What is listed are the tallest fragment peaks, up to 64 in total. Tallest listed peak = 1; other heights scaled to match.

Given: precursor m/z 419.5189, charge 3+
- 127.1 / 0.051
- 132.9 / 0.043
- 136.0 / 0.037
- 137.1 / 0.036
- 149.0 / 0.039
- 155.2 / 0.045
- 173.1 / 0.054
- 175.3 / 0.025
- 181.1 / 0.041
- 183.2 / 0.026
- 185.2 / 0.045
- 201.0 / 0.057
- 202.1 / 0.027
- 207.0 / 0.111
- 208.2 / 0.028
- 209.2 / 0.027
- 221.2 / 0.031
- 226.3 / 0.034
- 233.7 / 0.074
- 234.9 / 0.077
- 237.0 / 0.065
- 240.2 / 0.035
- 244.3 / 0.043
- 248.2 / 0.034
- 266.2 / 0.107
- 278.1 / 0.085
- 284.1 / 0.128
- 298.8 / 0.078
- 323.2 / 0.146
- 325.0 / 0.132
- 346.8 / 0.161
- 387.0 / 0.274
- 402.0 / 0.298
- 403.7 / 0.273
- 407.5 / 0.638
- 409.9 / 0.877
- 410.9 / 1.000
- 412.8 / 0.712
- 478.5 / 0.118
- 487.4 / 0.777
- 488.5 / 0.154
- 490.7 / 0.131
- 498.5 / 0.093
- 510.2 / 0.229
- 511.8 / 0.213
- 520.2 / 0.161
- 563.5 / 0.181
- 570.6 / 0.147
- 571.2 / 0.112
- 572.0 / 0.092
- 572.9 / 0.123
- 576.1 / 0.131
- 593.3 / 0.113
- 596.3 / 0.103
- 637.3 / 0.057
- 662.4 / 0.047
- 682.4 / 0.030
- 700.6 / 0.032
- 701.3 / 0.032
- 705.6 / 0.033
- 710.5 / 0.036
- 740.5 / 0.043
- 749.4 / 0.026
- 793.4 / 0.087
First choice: AYHHSFDDEK(+8) - 0.95
Monoisotopic mass: 1255.5349 Da | Precursor error: -0.0 ppm | Matched intensity: 18% | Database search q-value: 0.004 | Residues whose order the peaks leave open: H3-S5, F6-D8
Peak annotations:
immonium Y	136.0
y1	155.2
a2	207.0
y2-H2O	266.2
y2	284.1
b5²⁺	298.8
b8²⁺	487.4
y8²⁺	511.8
y9²⁺	593.3
b5	596.3

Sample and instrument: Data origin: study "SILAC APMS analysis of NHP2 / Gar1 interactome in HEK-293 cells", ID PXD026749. The biological material was derived from Homo sapiens. Experimental condition: strain: HEK293 Flp-In T-REx; material: GFP-Trap immunoprecipitate from whole-cell extract; treatment: doxycycline induction of GFP-tagged bait; time: 3 h induction; extract: SDS-PAGE gel slices, in-gel trypsin digest; mixed silac conditions: parental control cells (light), GFP-NHP2 (medium), GFP-GAR1 (heavy). Enzyme: trypsin. Source instrument: LTQ Orbitrap Elite. Expect fragment mass errors of up to 0.5 m/z.